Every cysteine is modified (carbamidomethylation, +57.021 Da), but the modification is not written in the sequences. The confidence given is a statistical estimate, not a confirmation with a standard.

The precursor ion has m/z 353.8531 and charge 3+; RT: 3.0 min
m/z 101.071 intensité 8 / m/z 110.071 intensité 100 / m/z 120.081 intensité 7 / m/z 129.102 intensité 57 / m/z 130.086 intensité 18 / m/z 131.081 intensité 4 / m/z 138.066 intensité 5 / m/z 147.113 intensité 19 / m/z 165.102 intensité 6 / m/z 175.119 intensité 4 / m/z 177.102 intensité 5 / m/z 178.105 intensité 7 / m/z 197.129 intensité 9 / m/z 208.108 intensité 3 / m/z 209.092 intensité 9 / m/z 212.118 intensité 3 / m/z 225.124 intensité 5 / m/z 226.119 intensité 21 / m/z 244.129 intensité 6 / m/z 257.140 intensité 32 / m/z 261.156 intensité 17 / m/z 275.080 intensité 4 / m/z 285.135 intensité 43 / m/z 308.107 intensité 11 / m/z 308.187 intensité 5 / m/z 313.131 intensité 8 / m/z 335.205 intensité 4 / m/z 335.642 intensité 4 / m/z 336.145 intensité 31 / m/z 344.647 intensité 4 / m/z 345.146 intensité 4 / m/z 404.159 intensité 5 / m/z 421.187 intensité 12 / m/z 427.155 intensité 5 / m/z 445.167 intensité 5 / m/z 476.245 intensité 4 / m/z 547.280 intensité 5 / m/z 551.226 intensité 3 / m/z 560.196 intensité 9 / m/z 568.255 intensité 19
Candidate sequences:
  KTEGTPNQGK, 60%
  something else, 40%
Measured neutral mass: 1058.537 Da
Peak annotations:
ion	m/z
y1-H2O	129.102
y1	147.113
y1-NH3	130.086
imm Q	101.071

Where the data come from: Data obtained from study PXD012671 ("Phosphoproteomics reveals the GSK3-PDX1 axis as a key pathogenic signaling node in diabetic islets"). Species listed for the study: Homo sapiens and Mus musculus. Recorded for this sample: material: pancreatic islets. Enzyme used for proteolysis: trypsin. The measurements used Q Exactive as the mass spectrometer and HCD for fragmentation.